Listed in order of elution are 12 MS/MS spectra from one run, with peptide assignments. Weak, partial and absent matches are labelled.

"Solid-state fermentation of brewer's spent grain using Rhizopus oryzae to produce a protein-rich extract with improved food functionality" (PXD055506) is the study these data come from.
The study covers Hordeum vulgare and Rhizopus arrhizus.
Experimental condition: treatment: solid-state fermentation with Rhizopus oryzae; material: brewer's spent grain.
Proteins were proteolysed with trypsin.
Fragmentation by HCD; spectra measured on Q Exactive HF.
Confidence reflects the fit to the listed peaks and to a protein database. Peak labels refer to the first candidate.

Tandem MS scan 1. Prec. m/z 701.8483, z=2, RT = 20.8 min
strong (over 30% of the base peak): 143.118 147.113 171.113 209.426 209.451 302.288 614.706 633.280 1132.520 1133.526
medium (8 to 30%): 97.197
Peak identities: 147.113 is y1 +K | 633.280 is y5 | 1132.520 is y10 | 171.113 is b2 +AV | 143.118 is a2 | 1133.526 is y10 13C
Candidate: AVVGEEALNQEDK at M+1
Probability: 0.90
Other contenders: none
From protein: Vacuolar proton pump subunit B (G6F51_008970, A0A9P7BSX9) | Position in protein: 423-435

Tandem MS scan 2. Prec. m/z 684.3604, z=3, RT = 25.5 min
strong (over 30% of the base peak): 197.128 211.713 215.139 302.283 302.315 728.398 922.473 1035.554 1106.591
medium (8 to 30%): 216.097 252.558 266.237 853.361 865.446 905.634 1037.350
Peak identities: 728.398 is y8 | 922.473 is y10 +GH | 1035.554 is y11 +I | 1106.591 is y12 +A | 865.446 is b19-18^2 | 215.139 is a2 | 216.097 is internal TN
Candidate: EITNTSGGAIAIGHPLGASGAR at M+1
Probability: 0.55
Other contenders: none

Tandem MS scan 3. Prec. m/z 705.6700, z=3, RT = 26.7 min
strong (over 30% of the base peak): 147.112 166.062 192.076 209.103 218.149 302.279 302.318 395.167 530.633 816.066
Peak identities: 147.112 is y1 +K | 218.149 is y2 +A | 209.103 is b2 +AH | 395.167 is b4 +GE
Candidate: AHGEPLFSSHM(ox)LDLSEEAK at M+1
Probability: 0.60
Other contenders: none

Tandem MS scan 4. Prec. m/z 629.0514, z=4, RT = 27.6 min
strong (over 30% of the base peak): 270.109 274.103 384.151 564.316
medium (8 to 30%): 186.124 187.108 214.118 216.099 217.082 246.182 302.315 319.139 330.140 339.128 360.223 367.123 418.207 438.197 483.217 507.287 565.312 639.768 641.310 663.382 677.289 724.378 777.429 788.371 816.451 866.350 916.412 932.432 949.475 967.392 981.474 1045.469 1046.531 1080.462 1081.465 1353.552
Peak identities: 246.182 is y2 +VK | 360.223 is y3 +N | 507.287 is y4 +F | 564.316 is y5 +G | 663.382 is y6 +V | 777.429 is y7 +N | 949.475 is y9 +GD | 1046.531 is y10 +P | 187.108 is b2 +SV | 866.350 is b7 | 967.392 is b8 +T | 1080.462 is b9 +L | 1353.552 is b12 +SEG | 677.289 is b12^2 | 932.432 is y9-17 | 639.768 is b11-18^2 | 916.412 is b17-18^2 | 270.109 is internal PGD | 274.103 is internal SEG | 319.139 is internal GFN | 384.151 is internal PGDN | 418.207 is internal NVGF | 483.217 is internal PGDNV | 1081.465 is b9 13C
Candidate: SVEM(ox)HHETLSEGLPGDNVGFNVK at M+1
Probability: 0.98
Other contenders: none

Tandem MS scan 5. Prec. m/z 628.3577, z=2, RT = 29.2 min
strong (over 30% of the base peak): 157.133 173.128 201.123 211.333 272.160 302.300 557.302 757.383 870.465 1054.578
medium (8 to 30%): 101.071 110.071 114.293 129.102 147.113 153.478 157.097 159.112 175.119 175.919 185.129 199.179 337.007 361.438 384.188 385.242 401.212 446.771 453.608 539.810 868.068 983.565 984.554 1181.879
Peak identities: 175.119 is y1 +R | 401.212 is y3 +PE | 557.302 is y5 +GV | 757.383 is y7 +AE | 870.465 is y8 +I | 1054.578 is y10 +AI | 201.123 is b2 +TV | 272.160 is b3 +A | 385.242 is b4 +I | 384.188 is y3-17 | 173.128 is a2 | 129.102 is internal GV-28 | 157.097 is internal GV | 157.133 is internal AI-28 | 185.129 is internal AI
Candidate: TVAIIAEGVPER at M+1
Probability: 0.99
Other contenders: none

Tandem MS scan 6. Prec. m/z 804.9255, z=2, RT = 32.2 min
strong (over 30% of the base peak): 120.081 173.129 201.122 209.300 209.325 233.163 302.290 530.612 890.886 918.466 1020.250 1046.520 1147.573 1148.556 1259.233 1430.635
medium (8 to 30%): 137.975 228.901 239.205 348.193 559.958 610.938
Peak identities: 918.466 is y10 | 1046.520 is y12 +GA | 1147.573 is y13 +T | 201.122 is b2 +TV | 348.193 is b3 +F | 173.129 is a2 | 120.081 is F immonium
Candidate: TVFITGASAGIGEASAR at M+1
Probability: 0.90
Other contenders: none

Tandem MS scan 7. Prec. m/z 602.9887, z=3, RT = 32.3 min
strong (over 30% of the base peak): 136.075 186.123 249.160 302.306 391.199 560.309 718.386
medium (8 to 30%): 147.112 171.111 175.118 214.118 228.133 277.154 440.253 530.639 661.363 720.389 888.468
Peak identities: 175.118 is y1 +R | 560.309 is y5 | 661.363 is y6 +T | 718.386 is y7 +G | 277.154 is b2 +LY | 391.199 is b3 +N | 249.160 is a2 | 171.111 is internal AV | 228.133 is internal NL | 136.075 is Y immonium
Candidate: LYNLAQGGTAVGTGLNTR at M+1
Probability: 0.90
Other contenders: none

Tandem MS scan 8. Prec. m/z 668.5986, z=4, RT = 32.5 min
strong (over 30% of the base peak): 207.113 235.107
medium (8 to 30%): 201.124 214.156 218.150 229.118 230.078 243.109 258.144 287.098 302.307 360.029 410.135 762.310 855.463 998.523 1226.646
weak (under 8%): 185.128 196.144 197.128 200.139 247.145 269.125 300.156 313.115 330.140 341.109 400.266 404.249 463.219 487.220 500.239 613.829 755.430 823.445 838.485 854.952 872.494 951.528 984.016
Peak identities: 218.150 is y2 +AK | 998.523 is y10 | 854.952 is y16^2 | 235.107 is b2 +YA | 463.219 is b4 +LD | 200.139 is y2-18 | 201.124 is y2-17 | 207.113 is a2 | 185.128 is internal AL | 229.118 is internal LD | 230.078 is internal DN | 243.109 is internal NGA | 258.144 is internal SAV | 269.125 is internal PNG | 287.098 is internal DNG | 300.156 is internal ALD | 330.140 is internal NGAS
Candidate: YALDNGASAVILM(ox)SHLGRPNGEAVAK at M+1
Probability: 0.60
Other contenders: none

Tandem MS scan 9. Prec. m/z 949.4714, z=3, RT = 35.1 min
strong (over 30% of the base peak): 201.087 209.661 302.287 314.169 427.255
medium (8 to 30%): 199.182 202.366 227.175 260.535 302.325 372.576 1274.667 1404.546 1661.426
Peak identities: 201.087 is b2 +AE | 314.169 is b3 +L | 427.255 is b4 +I
Candidate: AELIIPASDISQHISTAGTEASGTSNM(ox)K at M+1
Probability: 0.60
Other contenders: none

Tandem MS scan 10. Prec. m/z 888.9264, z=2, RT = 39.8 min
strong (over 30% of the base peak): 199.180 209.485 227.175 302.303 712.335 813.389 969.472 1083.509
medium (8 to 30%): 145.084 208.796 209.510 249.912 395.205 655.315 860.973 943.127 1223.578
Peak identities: 395.205 is y3 +GYR | 655.315 is y5 +PY | 712.335 is y6 +G | 813.389 is y7 +T | 969.472 is y9 +GV | 1083.509 is y10 +N | 227.175 is b2 +IL | 1223.578 is y12-64 | 199.180 is a2
Candidate: ILFDGM(ox)NGVTGPYGYR at M+1
Probability: 0.90
Other contenders: none

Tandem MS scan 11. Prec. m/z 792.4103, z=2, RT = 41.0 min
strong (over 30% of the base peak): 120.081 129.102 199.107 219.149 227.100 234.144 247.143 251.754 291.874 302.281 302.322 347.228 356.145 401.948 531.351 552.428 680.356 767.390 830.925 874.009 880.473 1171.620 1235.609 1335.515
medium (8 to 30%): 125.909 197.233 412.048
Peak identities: 234.144 is y2 +SK | 347.228 is y3 +L | 680.356 is y6 +SM(ox)V | 767.390 is y7 +S | 880.473 is y8 +I | 1235.609 is y11 +PEE | 247.143 is b2 +VF | 129.102 is y1-18 | 219.149 is a2 | 199.107 is internal TP | 227.100 is internal PE | 120.081 is F immonium
Candidate: VFTPEEISSM(ox)VLSK at M+1
Probability: 0.99
Other contenders: none
From protein: Hsp71-like protein (G6F51_002824, A0A9P6YK52) | Position in protein: 111-124

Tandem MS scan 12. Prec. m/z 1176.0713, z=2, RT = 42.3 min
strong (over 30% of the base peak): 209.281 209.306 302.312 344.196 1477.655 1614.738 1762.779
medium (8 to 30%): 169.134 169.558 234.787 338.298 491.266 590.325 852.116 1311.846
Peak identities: 1477.655 is y15 | 1614.738 is y16 +H | 344.196 is b3 +PVF | 491.266 is b4 +F | 590.325 is b5 +V | 169.134 is a2
Candidate: PVFFVFHGGSGSSEEEIAEAVR
Probability: 0.60
Other contenders: none